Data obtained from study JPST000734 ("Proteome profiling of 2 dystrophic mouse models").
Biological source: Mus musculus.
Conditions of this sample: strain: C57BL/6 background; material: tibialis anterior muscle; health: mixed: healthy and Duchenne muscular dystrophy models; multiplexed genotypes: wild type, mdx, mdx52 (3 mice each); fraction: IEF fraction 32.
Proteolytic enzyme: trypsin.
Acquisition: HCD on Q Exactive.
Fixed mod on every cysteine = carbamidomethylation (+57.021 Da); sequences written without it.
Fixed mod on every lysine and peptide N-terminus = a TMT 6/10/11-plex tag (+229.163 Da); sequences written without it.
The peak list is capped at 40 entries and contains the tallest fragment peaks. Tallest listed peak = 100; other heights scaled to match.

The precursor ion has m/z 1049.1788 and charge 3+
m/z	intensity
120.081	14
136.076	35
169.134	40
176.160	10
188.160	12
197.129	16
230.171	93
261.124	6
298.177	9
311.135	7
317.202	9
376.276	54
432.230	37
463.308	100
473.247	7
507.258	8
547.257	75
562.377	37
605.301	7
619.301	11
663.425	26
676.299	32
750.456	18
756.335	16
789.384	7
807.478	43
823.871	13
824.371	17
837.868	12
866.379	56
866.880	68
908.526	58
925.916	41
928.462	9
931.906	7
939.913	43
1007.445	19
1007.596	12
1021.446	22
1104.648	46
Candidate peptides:
- SDDEIRYECNYGFYPVTGSTVSK - firm, 99%
Modifications: only the fixed ones
Molecular formula: C133[13C]8H211N31[15N]2O46S
Error: +1.0 ppm
Share of listed intensity explained: 89%
Bond coverage: 20 of 22
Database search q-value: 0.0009
Order not shown by the fragments: Y7-E8, C9-N10
Fragment annotation: 376.276 [y1], 463.308 [y2], 562.377 [y3], 663.425 [y4], 750.456 [y5], 807.478 [y6], 908.526 [y7], 1007.596 [y8], 1104.648 [y9], 317.202 [b1], 432.230 [b2], 547.257 [b3], 676.299 [b4], 789.384 [b5], 473.247 [b6²⁺], 619.301 [b8²⁺], 756.335 [b10²⁺], 837.868 [b11²⁺], 866.379 [b12²⁺], 939.913 [b13²⁺], 1021.446 [b14²⁺], 928.462 [b6-NH3], 169.134 [PV-CO internal], 197.129 [PV internal], 261.124 [YP internal], 298.177 [PVT internal], 507.258 [FYPV internal], 120.081 [immonium F], 136.076 [immonium Y], 230.171 [tag ion], 866.880 [b12²⁺+i]